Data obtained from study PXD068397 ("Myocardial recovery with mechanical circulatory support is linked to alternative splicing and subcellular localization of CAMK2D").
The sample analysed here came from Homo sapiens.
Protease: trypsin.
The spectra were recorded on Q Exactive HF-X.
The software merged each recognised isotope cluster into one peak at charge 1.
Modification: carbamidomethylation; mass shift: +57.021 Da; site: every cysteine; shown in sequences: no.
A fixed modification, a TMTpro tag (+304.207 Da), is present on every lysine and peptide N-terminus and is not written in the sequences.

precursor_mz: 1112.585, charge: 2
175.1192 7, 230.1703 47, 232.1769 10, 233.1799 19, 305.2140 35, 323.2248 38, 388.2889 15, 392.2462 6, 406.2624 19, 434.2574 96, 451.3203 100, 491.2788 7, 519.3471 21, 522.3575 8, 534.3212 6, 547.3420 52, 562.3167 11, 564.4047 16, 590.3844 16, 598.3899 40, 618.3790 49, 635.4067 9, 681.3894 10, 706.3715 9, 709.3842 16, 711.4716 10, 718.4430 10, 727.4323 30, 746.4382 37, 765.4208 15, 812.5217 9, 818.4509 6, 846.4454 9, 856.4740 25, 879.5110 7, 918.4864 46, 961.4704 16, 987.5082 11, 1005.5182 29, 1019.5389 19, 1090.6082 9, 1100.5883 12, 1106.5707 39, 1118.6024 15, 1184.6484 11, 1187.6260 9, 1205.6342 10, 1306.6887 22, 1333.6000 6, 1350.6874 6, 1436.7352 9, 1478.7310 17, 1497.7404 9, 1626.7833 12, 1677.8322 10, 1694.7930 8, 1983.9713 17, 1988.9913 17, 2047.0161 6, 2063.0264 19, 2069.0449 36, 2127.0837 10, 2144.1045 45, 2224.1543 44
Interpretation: EIAQGDSISYEEFK 99%
Modifications: only the fixed ones
Chemical formula: C87[13C]14H156N18[15N]4O33
Share of listed intensity explained: 64%
Cleavages seen: 12 of 13
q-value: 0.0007
Neutral mass: 2223.155 Da
Order not fixed by the main ion series: G5-D6
Fragment matches: y(1) +K (451.32); y(2) +F (598.39); y(3) +E (727.43); y(4) +E (856.47); y(5) +Y (1019.54); y(6) +S (1106.57); y(8) +SI (1306.69); y(10) +GD (1478.73); y(12) +AQ (1677.83); b(1) +E (434.26); b(2) +I (547.34); b(3) +A (618.38); b(4) +Q (746.44); b(6) +GD (918.49); b(7) +S (1005.52); b(8) +I (1118.60); b(9) +S (1205.63); b(11) +YE (1497.74); b(12) +E (1626.78); b(7)-H2O (987.51); b(8)-H2O (1100.59); b(9)-H2O (1187.63); b(10)-H2O (1350.69); a(1) (406.26); a(2) (519.35); a(3) (590.38); a(4) (718.44); a(8) (1090.61); p (2224.15); intact tag (305.21)